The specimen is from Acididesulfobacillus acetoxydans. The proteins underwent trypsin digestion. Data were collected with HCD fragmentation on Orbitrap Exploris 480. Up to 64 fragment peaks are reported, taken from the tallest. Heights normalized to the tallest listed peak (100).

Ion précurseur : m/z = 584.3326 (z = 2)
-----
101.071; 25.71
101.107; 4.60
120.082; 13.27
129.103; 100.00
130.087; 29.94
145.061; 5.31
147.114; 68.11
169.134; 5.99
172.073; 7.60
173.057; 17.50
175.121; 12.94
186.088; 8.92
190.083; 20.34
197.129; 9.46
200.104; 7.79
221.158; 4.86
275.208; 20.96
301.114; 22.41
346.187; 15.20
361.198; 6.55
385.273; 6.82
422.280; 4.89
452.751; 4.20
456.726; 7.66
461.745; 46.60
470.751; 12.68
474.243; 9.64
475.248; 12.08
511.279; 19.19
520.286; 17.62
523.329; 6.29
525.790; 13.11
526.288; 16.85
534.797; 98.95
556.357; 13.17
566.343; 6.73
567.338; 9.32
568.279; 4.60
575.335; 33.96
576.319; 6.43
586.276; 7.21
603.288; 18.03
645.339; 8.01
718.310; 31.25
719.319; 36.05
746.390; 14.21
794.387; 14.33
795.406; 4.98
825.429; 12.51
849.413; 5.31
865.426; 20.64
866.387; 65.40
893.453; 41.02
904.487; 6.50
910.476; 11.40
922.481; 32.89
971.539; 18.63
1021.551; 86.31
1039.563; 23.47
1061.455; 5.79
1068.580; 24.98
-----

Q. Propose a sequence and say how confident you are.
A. VPYRETFKK (confidence 99%)

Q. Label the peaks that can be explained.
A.
- 147.114: y1+
- 275.208: y2+
- 422.280: y3+
- 523.329: y4+
- 971.539: y7+
- 1068.580: y8+
- 534.797: y8++
- 197.129: b2+
- 645.339: b5+
- 746.390: b6+
- 893.453: b7+
- 1021.551: b8+
- 511.279: b8++
- 129.103: y1-H2O+
- 130.087: y1-NH3+
- 525.790: y8-H2O++
- 526.288: y8-NH3++
- 169.134: a2+
- 575.335: prec-H2O++
- 794.387: int. PYRETF
- 101.107: immonium K
- 120.082: immonium F
Probable co-eluting peptide: DGQFDEQGNR/2 at m/z 583.25, with b2+ 173.057, y1+ 175.121, b3+ 301.114, y3+ 346.187, y4+ 474.243, y5+ 603.288, y6+ 718.310